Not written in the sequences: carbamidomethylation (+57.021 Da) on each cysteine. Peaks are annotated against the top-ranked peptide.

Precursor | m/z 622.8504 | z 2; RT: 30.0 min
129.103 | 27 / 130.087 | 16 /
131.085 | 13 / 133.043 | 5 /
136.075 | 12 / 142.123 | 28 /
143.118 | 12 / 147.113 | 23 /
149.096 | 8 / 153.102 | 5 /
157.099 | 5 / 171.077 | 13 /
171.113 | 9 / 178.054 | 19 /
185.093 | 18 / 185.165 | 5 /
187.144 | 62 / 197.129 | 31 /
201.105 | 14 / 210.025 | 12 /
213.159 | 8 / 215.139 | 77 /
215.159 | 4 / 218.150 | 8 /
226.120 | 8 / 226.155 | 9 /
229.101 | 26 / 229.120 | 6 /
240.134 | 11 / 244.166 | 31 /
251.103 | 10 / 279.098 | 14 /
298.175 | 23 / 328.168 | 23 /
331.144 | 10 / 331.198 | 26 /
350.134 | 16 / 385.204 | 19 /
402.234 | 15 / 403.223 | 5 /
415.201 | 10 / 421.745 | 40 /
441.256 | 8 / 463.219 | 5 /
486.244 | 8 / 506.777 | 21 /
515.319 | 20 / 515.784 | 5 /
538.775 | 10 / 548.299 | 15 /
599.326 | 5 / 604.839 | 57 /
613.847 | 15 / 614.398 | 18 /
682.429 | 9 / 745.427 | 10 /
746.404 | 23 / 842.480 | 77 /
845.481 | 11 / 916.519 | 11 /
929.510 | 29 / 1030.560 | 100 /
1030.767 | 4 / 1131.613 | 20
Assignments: 147.11 [y1] | 244.17 [y2] | 331.20 [y3] | 402.23 [y4] | 515.32 [y5] | 745.43 [y7] | 842.48 [y8] | 421.75 [y8²⁺] | 929.51 [y9] | 1030.56 [y10] | 515.78 [y10²⁺] | 1131.61 [y11] | 215.14 [b2] | 403.22 [b4] | 129.10 [y1-H2O] | 130.09 [y1-NH3] | 226.16 [y2-H2O] | 506.78 [y10-H2O²⁺] | 197.13 [b2-H2O] | 298.18 [b3-H2O] | 385.20 [b4-H2O] | 187.14 [a2] | 613.85 [prec-H2O²⁺] | 185.09 [int. SP] | 185.17 [int. VI-CO] | 201.11 [int. PM-CO] | 213.16 [int. VI] | 229.10 [int. PM] | 328.17 [int. PMV] | 415.20 [int. SPMV] | 441.26 [int. PMVI] | 599.33 [int. PMVIAS]
Shortlist:
1) ITTSPMVIASPK, probability 0.99
Modified residues: none | Chemical formula: C55H97N13O17S | Protein match: RCR-type E3 ubiquitin transferase (DDB_G0284853, Q54P29) | Taxon: Dictyostelium discoideum

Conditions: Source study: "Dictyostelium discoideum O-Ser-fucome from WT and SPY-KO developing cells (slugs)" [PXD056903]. The specimen is from Dictyostelium discoideum. Sample details: strain: AX3; genotype: wild type; treatment: immunoprecipitation with anti-O-Ser-fucose antibody; extract: anti-FOS immunoprecipitate. Proteins were proteolysed with trypsin. The measurements used Q Exactive Plus as the mass spectrometer and HCD for fragmentation.